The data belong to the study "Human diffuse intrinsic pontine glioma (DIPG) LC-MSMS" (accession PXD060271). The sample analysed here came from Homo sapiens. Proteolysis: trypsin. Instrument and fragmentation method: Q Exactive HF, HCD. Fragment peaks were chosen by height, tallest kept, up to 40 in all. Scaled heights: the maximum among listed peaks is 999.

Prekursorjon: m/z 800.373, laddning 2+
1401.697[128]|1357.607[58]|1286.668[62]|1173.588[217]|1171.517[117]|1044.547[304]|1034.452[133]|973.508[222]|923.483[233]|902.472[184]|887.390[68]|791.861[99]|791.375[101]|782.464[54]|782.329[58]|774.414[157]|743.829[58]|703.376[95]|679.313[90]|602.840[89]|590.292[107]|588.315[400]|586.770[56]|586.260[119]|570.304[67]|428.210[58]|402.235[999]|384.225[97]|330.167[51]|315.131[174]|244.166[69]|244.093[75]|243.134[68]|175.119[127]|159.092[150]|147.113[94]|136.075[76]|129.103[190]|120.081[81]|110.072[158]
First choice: IESVHFSDQFSGPK plus a sodium ion in place of a proton (+21.982 Da), site not determined
Confidence: strong, 90%
Measured neutral mass: 1598.731 Da
What each peak is:
| m/z | ion |
|---|---|
| 147.113 | y1 |
| 244.166 | y2 |
| 887.390 | y8 |
| 1034.452 | y9 |
| 1171.517 | y10 |
| 586.260 | y10^2 |
| 1357.607 | y12 |
| 679.313 | y12^2 |
| 743.829 | y13^2 |
| 243.134 | b2 |
| 330.167 | b3 |
| 129.103 | y1-18 |
| 791.375 | p-18^2 |
| 791.861 | p-17^2 |
| 110.072 | immonium H |
| 120.081 | immonium F |